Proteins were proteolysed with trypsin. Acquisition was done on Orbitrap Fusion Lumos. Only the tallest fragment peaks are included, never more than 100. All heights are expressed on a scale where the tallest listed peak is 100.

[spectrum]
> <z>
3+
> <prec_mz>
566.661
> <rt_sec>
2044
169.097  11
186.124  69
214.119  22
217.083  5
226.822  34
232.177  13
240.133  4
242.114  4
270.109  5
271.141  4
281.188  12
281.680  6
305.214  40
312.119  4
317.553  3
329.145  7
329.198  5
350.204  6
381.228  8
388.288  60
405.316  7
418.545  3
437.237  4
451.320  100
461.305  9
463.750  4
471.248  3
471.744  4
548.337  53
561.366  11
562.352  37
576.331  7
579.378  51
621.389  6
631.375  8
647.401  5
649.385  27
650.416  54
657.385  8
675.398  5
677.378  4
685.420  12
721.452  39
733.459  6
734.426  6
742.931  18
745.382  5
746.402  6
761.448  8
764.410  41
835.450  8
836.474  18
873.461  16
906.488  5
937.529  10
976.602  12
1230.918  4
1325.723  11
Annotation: a(2) at 186.12, b(2) at 214.12, int. TD at 217.08, int. AAQ at 271.14, y(2)-NH3²⁺ at 281.68, whole tag at 305.21, b(3)-NH3 at 312.12, b(3) at 329.15, b(4)²⁺ at 381.23, y(1) at 451.32, int. DK(tmtpro) at 548.34, y(2)-H2O at 561.37, y(2)-NH3 at 562.35, y(2) at 579.38, int. DK(tmtpro)T-H2O at 631.38, int. VDK(tmtpro) at 647.40, int. DK(tmtpro)T at 649.39, y(3) at 650.42, y(7)²⁺ at 685.42, y(4) at 721.45, y(8)-NH3²⁺ at 734.43, y(8)²⁺ at 742.93, b(4) at 761.45, int. DK(tmtpro)TD at 764.41, y(5) at 836.47, y(6) at 937.53
Peptide candidates:
  NVDK(tmtpro)TDAAQK(tmtpro) 0.99
Chemical formula: C60[13C]14H126N16[15N]4O24 | Intensity explained: 69% | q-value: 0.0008 | Observed mass: 1696.961 Da | Stretches of unproven order: N1-V2